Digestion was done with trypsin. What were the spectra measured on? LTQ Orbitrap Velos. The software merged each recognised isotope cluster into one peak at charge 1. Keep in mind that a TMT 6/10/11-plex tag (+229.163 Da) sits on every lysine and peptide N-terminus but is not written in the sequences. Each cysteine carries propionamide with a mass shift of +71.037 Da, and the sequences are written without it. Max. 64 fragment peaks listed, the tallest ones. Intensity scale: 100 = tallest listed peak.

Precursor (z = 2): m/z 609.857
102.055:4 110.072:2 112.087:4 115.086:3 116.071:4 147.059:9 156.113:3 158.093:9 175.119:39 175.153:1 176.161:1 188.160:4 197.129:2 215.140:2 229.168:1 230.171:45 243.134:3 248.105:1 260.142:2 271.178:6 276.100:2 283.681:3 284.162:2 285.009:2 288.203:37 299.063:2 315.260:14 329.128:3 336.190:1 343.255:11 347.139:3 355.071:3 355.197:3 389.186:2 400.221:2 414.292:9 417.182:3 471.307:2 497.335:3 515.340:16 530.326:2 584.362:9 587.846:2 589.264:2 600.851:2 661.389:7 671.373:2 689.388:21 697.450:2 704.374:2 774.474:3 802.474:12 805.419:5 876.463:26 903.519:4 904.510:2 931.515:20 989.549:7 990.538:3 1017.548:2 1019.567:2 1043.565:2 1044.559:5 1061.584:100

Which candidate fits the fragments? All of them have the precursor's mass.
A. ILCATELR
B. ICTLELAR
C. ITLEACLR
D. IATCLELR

Candidate D.

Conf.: 99%
Peak annotations: 102.055 (imm(E)), 112.087 (imm(R-NH3)), 158.093 (y1-NH3), 175.119 (y1), 215.140 (LE-CO internal), 230.171 (whole tag), 243.134 (LE internal), 248.105 (TC-CO internal), 271.178 (y2-NH3), 276.100 (TC internal), 288.203 (y2), 315.260 (a1), 329.128 (ATC-H2O internal), 343.255 (b1), 347.139 (ATC internal), 389.186 (TCL internal), 400.221 (y3-NH3), 414.292 (b2), 417.182 (CLE internal), 497.335 (b3-H2O), 515.340 (b3), 530.326 (y4), 600.851 (prec-H2O++), 661.389 (a4), 671.373 (b4-H2O), 689.388 (b4), 704.374 (y5), 774.474 (a5), 802.474 (b5), 805.419 (y6), 876.463 (y7), 903.519 (a6), 931.515 (b6)